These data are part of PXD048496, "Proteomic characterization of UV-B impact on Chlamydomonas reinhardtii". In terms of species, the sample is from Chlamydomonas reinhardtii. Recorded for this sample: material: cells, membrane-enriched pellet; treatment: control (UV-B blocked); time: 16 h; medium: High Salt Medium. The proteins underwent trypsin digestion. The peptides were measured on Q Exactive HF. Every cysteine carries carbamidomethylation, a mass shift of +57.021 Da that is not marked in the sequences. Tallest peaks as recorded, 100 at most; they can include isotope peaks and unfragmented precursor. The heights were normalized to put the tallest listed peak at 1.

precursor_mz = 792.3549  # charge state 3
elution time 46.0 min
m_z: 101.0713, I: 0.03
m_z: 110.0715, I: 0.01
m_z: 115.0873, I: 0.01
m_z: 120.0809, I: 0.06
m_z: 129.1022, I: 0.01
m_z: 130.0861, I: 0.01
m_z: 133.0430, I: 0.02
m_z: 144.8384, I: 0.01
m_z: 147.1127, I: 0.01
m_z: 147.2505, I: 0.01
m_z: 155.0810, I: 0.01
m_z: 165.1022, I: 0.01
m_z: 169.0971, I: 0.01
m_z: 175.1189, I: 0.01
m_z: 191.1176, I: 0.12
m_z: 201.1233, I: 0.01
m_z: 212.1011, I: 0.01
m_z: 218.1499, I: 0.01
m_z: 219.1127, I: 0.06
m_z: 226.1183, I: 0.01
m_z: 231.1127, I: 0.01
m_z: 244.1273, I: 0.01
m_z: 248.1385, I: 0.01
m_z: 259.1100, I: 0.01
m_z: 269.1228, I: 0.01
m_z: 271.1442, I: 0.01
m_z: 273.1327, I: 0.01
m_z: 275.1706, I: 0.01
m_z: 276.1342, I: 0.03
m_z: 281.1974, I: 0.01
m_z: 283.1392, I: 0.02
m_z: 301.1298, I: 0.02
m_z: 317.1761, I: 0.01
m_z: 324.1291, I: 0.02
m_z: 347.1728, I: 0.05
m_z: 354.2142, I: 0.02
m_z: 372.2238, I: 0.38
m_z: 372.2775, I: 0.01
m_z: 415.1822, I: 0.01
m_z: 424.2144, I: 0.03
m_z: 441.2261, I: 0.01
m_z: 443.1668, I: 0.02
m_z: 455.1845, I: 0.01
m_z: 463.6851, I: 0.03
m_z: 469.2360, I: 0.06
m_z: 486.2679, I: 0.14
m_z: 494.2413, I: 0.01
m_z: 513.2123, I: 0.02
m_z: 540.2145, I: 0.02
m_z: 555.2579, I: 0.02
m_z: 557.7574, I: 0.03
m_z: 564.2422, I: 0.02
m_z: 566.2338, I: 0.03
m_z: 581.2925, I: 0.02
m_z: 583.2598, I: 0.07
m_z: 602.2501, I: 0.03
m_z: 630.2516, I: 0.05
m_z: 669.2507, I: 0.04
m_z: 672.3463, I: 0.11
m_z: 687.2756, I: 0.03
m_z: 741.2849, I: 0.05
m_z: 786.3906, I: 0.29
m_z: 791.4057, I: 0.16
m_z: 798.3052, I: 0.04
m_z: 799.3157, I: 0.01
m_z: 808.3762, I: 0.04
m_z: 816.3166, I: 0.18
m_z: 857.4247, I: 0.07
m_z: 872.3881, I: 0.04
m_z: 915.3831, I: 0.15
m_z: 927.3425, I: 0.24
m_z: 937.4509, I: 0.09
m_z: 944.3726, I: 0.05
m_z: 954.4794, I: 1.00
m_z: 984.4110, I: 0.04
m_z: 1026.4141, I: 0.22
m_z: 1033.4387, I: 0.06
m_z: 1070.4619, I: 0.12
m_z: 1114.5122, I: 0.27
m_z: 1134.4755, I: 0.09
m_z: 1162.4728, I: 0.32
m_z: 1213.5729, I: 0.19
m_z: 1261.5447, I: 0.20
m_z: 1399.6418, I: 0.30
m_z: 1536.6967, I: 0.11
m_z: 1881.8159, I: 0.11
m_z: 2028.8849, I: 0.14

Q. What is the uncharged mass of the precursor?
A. 2374.043 Da = 3 × (m/z − 1.00728).

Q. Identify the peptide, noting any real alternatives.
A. AFQFTDEHGEVCPANWNPGAK (0.99)

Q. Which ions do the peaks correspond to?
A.
ion	m/z
y1 +K	147.1127
y2 +A	218.1499
y3 +G	275.1706
y4 +P	372.2238
y5 +N	486.2679
y6 +W	672.3463
y7 +N	786.3906
y8 +A	857.4247
y9 +P	954.4794
y10 +C	1114.5122
y10²⁺	557.7574
y11 +V	1213.5729
y13 +GE	1399.6418
y14 +H	1536.6967
y17 +TDE	1881.8159
y18 +F	2028.8849
b2 +AF	219.1127
b3 +Q	347.1728
b4 +F	494.2413
b9	1033.4387
b10 +E	1162.4728
b11 +V	1261.5447
y1-H2O	129.1022
y1-NH3	130.0861
y2-NH3	201.1233
y4-H2O	354.2142
y5-NH3	469.2360
y9-NH3	937.4509
b19-H2O²⁺	1070.4619
a2	191.1176
int PG	155.0810
int PA	169.0971
int NP	212.1011
int PGA	226.1183
int FQ-CO	248.1385
int NPG	269.1228
int NW-CO	273.1327
int FQ	276.1342
int PAN	283.1392
int NW	301.1298
int EHG	324.1291
int PANWN	583.2598
immonium Q	101.0713
immonium H	110.0715
immonium F	120.0809
immonium C(cam)	133.0430

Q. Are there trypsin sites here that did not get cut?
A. It has none.

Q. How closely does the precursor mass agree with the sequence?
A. m/z calculated: 792.3552. Resulting error: -0.3 ppm.

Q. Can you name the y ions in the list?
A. y1, y2, y3, y4, y5, y6, y7, y8, y9, y10, y11, y13, y14, y17 and y18.

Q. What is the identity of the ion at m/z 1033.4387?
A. What appears at m/z 1033.4387 is b9, namely the first 9 residues (AFQFTDEHG), charge 1+.